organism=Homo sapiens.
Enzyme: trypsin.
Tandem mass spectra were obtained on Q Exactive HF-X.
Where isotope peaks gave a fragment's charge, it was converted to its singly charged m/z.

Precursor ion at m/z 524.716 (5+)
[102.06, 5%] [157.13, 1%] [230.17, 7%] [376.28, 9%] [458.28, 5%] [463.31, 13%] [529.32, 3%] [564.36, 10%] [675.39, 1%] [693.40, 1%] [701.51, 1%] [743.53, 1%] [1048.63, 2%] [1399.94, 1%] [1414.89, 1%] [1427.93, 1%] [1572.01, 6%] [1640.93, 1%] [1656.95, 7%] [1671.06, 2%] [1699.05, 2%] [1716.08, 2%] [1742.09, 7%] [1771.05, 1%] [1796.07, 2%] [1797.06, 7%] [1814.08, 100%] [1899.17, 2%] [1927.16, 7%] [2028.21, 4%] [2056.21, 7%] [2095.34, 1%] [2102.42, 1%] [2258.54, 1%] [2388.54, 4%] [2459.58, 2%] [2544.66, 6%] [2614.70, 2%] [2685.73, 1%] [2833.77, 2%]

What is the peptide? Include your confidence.
(tmt)-K(tmt)RPETK(tmt)PSSDLETSK(tmt) (confidence 0.99)

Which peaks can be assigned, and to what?
102.06 (imm E), 230.17 (cleaved tag), 376.28 (y1), 463.31 (y2), 564.36 (y3), 675.39 (y4-H2O), 693.40 (y4), 743.53 (b2), 1399.94 (a6), 1427.93 (b6), 1671.06 (a9), 1699.05 (b9), 1796.07 (b10-H2O), 1797.06 (b10-NH3), 1814.08 (b10), 1899.17 (a11), 1927.16 (b11), 2028.21 (a12), 2056.21 (b12)

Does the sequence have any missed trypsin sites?
The number of missed sites is 1: after K1.

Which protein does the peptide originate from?
Protein FAM114A2 (FAM114A2, Q9NRY5), residues 51 to 65.

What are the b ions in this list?
b2, b6, b9, b10, b11 and b12.